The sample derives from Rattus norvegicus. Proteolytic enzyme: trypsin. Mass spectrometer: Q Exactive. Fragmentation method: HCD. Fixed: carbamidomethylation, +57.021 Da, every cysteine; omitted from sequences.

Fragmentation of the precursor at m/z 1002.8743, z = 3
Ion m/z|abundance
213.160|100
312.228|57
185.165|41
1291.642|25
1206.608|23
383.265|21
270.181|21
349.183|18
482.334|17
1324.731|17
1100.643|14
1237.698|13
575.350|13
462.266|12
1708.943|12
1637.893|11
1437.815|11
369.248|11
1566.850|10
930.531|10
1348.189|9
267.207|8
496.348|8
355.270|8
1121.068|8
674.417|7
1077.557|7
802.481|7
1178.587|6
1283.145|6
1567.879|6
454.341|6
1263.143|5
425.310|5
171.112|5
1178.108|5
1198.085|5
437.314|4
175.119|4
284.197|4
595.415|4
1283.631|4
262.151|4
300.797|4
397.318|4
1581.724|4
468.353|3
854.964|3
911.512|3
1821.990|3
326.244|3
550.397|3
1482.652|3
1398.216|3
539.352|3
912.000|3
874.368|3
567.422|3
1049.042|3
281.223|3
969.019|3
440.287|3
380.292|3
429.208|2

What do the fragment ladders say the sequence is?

With a charge of 3+, the precursor at m/z 1002.8743 amounts to 3005.601 Da as a neutral molecule.

y ladder, read from the C-terminal end, beginning with water plus a proton (19.018):
y1 175.119: +156.101 = R
y2 262.151: +87.032 = S
y3 349.183: +87.032 = S
y4 462.266: +113.083 = L/I
y5 575.350: +113.084 = L/I
y6 674.417: +99.067 = V
y7 802.481: +128.064 = Q
y8 930.531: +128.050 = Q
y10 1100.643: +170.112 = a gap, perhaps A + V, or G + L/I
y11 1237.698: +137.055 = H
y12 1324.731: +87.033 = S
y13 1437.815: +113.084 = L/I
y14 1566.850: +129.035 = E
y15 1637.893: +71.043 = A
y16 1708.943: +71.050 = A
The gap from the last y ion to the whole peptide (MH+) is 1297.67, which corresponds to an unread stretch

b series from the N-terminal end, starting value H+ (1.007):
b2 213.160: +212.153 = a gap, perhaps L/I + V
b3 312.228: +99.068 = V
b4 425.310: +113.082 = L/I
b5 482.334: +57.024 = G
b6 595.415: +113.081 = L/I

b 595.415 plus y 1708.943 differs from the neutral mass plus two protons by 703.26 = an unread stretch

Partial sequence: {212.153}VLGL{703.26}AAELSH{170.112}QQVLLSSR. L stands for leucine or isoleucine, which have the same mass.

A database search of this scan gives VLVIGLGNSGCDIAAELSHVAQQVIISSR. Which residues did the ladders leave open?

The gap of 212.153 is VL, calculated 212.152.
The gap of 703.26 is GNSGC[Carbamidomethyl]DI, calculated 703.260.
The gap of 170.112 is VA, calculated 170.106.
Peptide mass: 3005.597 Da (calculated).

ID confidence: very high, 99%
Fragment ions: y1 = 175.119, y2 = 262.151, y3 = 349.183, y4 = 462.266, y5 = 575.350, y6 = 674.417, y7 = 802.481, y8 = 930.531, y10 = 1100.643, y11 = 1237.698, y12 = 1324.731, y13 = 1437.815, y14 = 1566.850, y15 = 1637.893, y16 = 1708.943, y16²⁺ = 854.964, y17²⁺ = 911.512, y18²⁺ = 969.019, y19²⁺ = 1049.042, y20²⁺ = 1077.557, y21²⁺ = 1121.068, y23²⁺ = 1206.608, y24²⁺ = 1263.143, y25²⁺ = 1291.642, y26²⁺ = 1348.189, b2 = 213.160, b3 = 312.228, b4 = 425.310, b5 = 482.334, b6 = 595.415, y23-NH3²⁺ = 1198.085, y25-NH3²⁺ = 1283.145, a2 = 185.165, a4 = 397.318, a5 = 454.341, a6 = 567.422, IG internal = 171.112, VIG internal = 270.181, IGL internal = 284.197, LVI internal = 326.244, LVIG internal = 383.265